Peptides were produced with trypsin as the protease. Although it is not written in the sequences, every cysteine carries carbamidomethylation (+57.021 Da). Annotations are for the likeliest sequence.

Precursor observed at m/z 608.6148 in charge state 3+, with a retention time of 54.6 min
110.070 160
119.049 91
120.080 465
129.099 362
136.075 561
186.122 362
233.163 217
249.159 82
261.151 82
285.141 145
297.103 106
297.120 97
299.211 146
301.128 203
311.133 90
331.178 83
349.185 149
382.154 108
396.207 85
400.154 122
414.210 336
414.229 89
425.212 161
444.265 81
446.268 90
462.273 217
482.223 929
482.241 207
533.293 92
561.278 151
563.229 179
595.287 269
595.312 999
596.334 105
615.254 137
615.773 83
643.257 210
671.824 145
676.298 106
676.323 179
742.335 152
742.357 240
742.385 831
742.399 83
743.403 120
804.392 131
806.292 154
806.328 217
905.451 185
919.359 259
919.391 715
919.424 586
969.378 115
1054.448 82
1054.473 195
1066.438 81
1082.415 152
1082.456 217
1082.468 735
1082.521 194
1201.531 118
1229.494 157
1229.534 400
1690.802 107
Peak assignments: {"297.10": "y2", "482.22": "y4", "595.31": "y5", "742.39": "y6", "905.45": "y7", "414.21": "b3", "561.28": "b4", "676.30": "b5", "919.39": "b7", "1082.46": "b8", "1229.53": "b9", "1690.80": "b13", "396.21": "b3-H2O", "249.16": "a2", "1201.53": "a9", "186.12": "int(GK)", "301.13": "int(YH)", "349.19": "int(GKY)", "462.27": "int(IGKY)", "110.07": "Imm-H", "120.08": "Imm-F", "136.08": "Imm-Y"}
Interpretation: IYHFDQDYFIGKYD [99%]
Modified residues: none
Molecular formula: C88H114N18O25
Theoretical neutral mass: 1822.8203 Da
Neutral mass: 1822.823 Da